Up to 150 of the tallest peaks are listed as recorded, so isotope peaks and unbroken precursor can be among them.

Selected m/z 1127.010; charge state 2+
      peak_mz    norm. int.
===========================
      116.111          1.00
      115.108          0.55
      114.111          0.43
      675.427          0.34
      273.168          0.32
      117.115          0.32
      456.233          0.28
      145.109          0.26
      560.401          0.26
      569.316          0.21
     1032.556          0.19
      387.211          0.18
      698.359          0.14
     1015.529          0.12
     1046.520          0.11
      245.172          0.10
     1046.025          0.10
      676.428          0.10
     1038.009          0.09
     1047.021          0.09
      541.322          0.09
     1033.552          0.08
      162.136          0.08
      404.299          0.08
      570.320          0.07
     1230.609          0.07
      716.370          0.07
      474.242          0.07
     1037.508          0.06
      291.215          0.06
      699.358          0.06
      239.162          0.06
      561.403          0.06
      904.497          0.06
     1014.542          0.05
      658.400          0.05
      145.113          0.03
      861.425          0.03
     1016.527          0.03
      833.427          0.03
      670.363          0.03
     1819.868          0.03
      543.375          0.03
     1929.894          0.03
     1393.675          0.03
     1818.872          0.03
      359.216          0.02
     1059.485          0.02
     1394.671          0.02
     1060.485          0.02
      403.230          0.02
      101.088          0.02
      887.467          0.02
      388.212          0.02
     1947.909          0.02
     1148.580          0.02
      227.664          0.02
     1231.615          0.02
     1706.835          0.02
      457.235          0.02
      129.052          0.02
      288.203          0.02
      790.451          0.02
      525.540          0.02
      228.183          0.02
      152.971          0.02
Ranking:
1. [+144.1021]-QNS[+79.9663]LEYM[+15.9949]DQNDDRLK[+144.1021] [0.90]
2. [+144.1021]-QNSLEY[+79.9663]M[+15.9949]DQNDDRLK[+144.1021] [0.05]
Elemental formula: C84[13C]6H146N25[15N]2O36PS
Monoisotopic mass: 2252.0024 Da
Cleavages seen: 9 of 14
From protein: Hepatic and glial cell adhesion molecule (Hepacam, Q640R3)
Residues: 278-292
Peak labels for the leading candidate: reporter ion = 114.111, reporter ion = 115.108, reporter ion = 116.111, reporter ion = 117.115, intact tag = 145.109, a1 = 245.172, b1 = 273.168, y1 = 291.215, a2 = 359.216, b2 = 387.211, b2 13C = 388.212, y2 = 404.299, b3-98 = 456.233, b3-98 13C = 457.235, y3-17 = 543.375, y3 = 560.401, y3 13C = 561.403, b4-98 = 569.316, b4-98 13C = 570.320, y4-17 = 658.400, y4 = 675.427, y4 13C = 676.428, b5-98 = 698.359, b5-98 13C = 699.358, y5 = 790.451, b6-98 = 861.425, y6-17 = 887.467, y6 = 904.497, y7-18 = 1014.542, y7-17 = 1015.529, y7-17 13C = 1016.527, y7 = 1032.556, y7 13C = 1033.552, y10-64 = 1393.675, y10-64 13C = 1394.671

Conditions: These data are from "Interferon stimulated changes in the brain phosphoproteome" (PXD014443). Origin (species): Mus musculus. Digestion was done with trypsin. Spectra from Q Exactive.